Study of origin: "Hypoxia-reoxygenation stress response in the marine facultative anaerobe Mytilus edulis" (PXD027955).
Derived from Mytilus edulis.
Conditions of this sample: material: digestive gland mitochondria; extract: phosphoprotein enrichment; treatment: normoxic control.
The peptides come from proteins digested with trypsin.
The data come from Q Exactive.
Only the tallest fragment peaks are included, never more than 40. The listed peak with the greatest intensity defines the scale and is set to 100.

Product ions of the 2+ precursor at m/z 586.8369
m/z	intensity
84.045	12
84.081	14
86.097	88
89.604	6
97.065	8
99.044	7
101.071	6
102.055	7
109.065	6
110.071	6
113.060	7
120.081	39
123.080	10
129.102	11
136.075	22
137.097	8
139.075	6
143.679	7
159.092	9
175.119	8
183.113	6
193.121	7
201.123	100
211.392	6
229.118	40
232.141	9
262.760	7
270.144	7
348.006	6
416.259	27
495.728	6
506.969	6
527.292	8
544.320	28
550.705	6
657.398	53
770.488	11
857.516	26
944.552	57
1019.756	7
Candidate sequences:
1. DLSSLLQALGR, probability 0.99
Mods: none; Theoretical neutral mass: 1171.6561 Da; Explained intensity: 66%; Cleavages seen: 8 of 10; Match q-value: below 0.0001
Fragment assignments:
immonium Q-NH3 84.045
immonium L/I 86.097
immonium Q 101.071
y1 175.119
a2 201.123
b2 229.118
y2 232.141
y4 416.259
y5-NH3 527.292
y5 544.320
y6 657.398
y7 770.488
y8 857.516
y9 944.552